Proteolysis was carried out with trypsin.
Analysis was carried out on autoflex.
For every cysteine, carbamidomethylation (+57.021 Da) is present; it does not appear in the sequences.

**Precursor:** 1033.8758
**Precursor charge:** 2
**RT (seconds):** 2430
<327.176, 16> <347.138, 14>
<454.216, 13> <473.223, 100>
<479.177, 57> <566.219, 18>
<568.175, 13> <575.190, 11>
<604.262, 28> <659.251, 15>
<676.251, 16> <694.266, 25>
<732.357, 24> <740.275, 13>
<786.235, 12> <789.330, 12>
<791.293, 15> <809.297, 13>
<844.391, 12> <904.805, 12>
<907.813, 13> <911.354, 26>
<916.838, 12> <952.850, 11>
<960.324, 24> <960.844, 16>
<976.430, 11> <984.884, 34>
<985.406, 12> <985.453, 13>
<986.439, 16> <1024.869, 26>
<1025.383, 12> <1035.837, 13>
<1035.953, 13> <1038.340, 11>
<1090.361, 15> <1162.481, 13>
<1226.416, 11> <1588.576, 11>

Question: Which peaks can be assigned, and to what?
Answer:
473.223 y4
604.262 y5 +M
732.357 y6 +K
976.430 y8 +DE
1588.576 y13
916.838 y15(2+) +ED
960.324 y16(2+) +S
479.177 b4
566.219 b5 +S
694.266 b6 +Q
809.297 b7 +D
907.813 y15-18(2+)
676.251 b6-18
791.293 b7-18
911.354 b16-98(2+)
984.884 prec-98(2+)
1024.869 prec-18(2+)

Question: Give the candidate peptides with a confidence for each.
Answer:
1) FSEDSQDS(+79.97)DDEKMPDLE (probable)